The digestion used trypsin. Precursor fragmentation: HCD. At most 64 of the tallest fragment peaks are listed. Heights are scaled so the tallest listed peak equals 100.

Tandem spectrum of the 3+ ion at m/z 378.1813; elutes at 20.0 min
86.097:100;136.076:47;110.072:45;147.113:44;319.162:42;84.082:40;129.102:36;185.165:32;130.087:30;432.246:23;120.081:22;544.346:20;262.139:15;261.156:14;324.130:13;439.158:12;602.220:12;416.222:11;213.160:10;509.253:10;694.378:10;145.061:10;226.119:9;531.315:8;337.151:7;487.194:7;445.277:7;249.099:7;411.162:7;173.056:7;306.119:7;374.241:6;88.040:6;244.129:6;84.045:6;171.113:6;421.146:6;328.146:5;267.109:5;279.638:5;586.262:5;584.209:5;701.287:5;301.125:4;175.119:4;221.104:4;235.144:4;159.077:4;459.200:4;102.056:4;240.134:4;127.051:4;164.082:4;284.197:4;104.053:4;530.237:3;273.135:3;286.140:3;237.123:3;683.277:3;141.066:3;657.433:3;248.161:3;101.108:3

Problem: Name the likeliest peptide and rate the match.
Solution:
1. N[+0.9840]GEHYVIGDK (prob. 99%)

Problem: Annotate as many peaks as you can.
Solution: 147.113 (y1), 262.139 (y2), 319.162 (y3), 432.246 (y4), 531.315 (y5), 694.378 (y6), 416.222 (y7^2+), 509.253 (y9^2+), 173.056 (b2), 439.158 (b4), 602.220 (b5), 701.287 (b6), 129.102 (y1-H2O), 130.087 (y1-NH3), 244.129 (y2-H2O), 421.146 (b4-H2O), 584.209 (b5-H2O), 683.277 (b6-H2O), 88.040 (a1), 145.061 (a2), 411.162 (a4), 171.113 (int. IG), 185.165 (int. VI-CO), 213.160 (int. VI), 249.099 (int. EH-H2O), 267.109 (int. EH), 286.140 (int. IGD), 306.119 (int. GEH-H2O), 324.130 (int. GEH), 487.194 (int. GEHY), 84.045 (imm E-H2O), 84.082 (imm K-NH3), 86.097 (imm L/I), 101.108 (imm K), 102.056 (imm E), 110.072 (imm H), 136.076 (imm Y)

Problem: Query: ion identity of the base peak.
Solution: That's imm L/I at m/z 86.097, in other words the immonium ion of leucine or isoleucine.